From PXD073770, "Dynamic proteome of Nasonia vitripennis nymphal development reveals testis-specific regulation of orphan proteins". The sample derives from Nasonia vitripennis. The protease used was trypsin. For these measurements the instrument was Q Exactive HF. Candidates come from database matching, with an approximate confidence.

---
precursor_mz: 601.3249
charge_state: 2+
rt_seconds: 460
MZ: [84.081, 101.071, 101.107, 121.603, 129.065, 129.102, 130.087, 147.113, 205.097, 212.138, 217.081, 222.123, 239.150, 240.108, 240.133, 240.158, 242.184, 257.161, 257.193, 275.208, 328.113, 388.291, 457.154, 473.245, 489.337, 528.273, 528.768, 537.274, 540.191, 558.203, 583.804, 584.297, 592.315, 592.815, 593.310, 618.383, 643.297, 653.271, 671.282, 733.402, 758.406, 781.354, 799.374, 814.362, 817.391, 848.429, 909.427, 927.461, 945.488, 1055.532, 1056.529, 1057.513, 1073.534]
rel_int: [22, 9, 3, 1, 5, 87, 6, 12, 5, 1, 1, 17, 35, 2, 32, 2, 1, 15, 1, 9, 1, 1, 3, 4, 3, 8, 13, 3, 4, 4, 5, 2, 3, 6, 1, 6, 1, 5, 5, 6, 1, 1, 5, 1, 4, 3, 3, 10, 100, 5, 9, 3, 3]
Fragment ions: y1 +K (147.113); y2 +K (275.208); y3 +I (388.291); y4 +T (489.337); y5 +E (618.383); y6 +D (733.402); y7 +D (848.429); y8 +P (945.488); y8²⁺ (473.245); y9 +Q (1073.534); y9²⁺ (537.274); b2 +KQ (257.161); b7 (814.362); b9 +IK (1055.532); b9²⁺ (528.273); y1-H2O (129.102); y1-NH3 (130.087); y8-H2O (927.461); y9-NH3 (1056.529); y9-NH3²⁺ (528.768); b2-H2O (239.150); b2-NH3 (240.133); b8-H2O (909.427); a1 (101.107); precursor-H2O²⁺ (592.315); precursor-NH3²⁺ (592.815); internal-IK (242.184); internal-PDD (328.113); internal-PDDE (457.154); internal-PDDET (558.203); internal-PDDETI (671.282); Imm-K-NH3 (84.081); Imm-Q (101.071)
Suggested sequence: KQPDDETIKK
Probability correct: 0.99
Alternative assignments: none in contention
Modifications: none | Monoisotopic mass: 1200.6350 Da | Error: +0.2 ppm | Intensity explained: 86% | Cleavages seen: 9 of 9 | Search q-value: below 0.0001 | Neutral mass: 1200.635 Da | Order not shown by the fragments: none